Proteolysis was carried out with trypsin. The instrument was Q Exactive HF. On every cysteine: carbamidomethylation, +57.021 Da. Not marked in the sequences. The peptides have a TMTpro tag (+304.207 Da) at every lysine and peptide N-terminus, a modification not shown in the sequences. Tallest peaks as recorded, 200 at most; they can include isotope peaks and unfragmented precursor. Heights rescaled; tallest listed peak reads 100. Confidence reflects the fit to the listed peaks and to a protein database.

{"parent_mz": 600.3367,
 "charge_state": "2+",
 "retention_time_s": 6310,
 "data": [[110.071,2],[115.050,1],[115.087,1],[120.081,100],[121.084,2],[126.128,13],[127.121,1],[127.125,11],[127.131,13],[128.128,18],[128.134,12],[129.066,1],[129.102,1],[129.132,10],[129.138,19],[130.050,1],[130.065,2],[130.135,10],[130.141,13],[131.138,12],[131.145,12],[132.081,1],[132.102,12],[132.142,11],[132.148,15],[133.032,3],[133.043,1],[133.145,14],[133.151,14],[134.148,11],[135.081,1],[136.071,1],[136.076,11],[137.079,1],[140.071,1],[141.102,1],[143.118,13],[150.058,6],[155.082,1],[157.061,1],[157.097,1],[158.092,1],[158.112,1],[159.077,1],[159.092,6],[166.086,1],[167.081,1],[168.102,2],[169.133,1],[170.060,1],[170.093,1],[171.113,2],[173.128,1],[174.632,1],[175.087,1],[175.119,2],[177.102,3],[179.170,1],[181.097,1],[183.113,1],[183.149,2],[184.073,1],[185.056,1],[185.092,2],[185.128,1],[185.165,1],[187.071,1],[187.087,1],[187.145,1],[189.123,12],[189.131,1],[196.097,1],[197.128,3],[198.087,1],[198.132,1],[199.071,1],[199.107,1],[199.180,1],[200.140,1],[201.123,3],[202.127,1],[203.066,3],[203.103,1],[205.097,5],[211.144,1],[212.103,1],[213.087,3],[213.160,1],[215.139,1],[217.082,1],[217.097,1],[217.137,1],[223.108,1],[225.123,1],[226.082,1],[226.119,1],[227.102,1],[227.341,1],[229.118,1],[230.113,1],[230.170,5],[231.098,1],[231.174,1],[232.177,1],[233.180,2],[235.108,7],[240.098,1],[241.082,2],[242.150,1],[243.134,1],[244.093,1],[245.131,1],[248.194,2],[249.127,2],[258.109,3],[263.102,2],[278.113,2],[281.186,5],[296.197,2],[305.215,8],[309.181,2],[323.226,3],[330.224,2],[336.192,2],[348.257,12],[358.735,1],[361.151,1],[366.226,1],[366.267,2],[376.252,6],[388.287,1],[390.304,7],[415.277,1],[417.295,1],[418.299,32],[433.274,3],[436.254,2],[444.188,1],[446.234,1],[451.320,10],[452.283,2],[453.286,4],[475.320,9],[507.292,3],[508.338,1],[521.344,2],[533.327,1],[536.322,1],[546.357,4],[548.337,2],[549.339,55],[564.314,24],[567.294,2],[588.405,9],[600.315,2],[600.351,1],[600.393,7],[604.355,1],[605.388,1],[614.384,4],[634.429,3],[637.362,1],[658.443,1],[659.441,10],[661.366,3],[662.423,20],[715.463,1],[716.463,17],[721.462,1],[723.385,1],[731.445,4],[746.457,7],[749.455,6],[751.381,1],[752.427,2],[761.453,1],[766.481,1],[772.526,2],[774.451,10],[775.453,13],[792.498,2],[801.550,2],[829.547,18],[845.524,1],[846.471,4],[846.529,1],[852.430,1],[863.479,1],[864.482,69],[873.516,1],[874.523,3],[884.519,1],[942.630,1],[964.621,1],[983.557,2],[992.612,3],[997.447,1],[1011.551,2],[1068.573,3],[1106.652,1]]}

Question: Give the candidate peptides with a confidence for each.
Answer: IMISDFGL [almost certain, 99%]

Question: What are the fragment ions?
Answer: 189.123 y2, 336.192 y3, 418.299 b1, 549.339 b2, 662.423 b3, 749.455 b4, 864.482 b5, 1011.551 b6, 1068.573 b7, 171.113 y2-H2O, 731.445 b4-H2O, 846.471 b5-H2O, 390.304 a1, 521.344 a2, 634.429 a3, 721.462 a4, 983.557 a6, 173.128 int(IS-CO), 177.102 int(FG-CO), 183.113 int(IS-H2O), 185.056 int(SD-H2O), 201.123 int(IS), 203.066 int(SD), 205.097 int(FG), 217.137 int(MI-CO), 235.108 int(DF-CO), 245.131 int(MI), 263.102 int(DF), 120.081 F immonium, 305.215 intact tag, 126.128 reporter, 127.121 reporter, 127.125 reporter, 127.131 reporter, 128.128 reporter, 128.134 reporter, 129.132 reporter, 129.138 reporter, 130.135 reporter, 130.141 reporter, 131.138 reporter, 131.145 reporter, 132.142 reporter, 132.148 reporter, 133.145 reporter, 133.151 reporter, 134.148 reporter, 121.084 F immonium 13C, 202.127 int(IS) 13C

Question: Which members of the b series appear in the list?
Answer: b1, b2, b3, b4, b5, b6 and b7.